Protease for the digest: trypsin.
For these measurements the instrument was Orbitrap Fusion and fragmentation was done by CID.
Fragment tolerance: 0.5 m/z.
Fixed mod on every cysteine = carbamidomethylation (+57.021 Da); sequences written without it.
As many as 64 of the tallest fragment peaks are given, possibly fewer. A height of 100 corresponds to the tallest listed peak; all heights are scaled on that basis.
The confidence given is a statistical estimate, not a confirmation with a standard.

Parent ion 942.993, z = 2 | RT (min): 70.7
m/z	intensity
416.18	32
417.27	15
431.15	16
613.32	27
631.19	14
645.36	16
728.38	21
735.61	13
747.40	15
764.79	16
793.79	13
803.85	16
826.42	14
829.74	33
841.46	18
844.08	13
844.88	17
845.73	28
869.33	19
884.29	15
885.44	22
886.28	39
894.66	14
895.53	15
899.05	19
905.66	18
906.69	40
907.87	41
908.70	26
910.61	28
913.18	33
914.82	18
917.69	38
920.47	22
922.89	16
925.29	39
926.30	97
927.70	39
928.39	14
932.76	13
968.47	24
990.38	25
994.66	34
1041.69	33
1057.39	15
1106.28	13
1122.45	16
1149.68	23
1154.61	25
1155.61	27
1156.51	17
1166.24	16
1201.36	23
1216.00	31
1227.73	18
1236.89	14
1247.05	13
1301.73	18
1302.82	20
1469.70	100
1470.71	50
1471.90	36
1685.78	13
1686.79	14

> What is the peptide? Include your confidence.
AKTDPAFLDELAYFQR
Probability correct: 0.99
Not ruled out: none close

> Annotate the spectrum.
416.18 b4, 613.32 y4, 735.61 y12++, 826.42 b8-H2O, 907.87 y15++, 926.30 y7, 1041.69 y8, 1154.61 y9, 1301.73 y10, 1469.70 y12, 1470.71 y12 isotope, 1685.78 y14, 1686.79 y14 isotope

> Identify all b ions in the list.
b4.

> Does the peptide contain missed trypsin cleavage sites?
The chain stayed uncut after K2, which makes 1.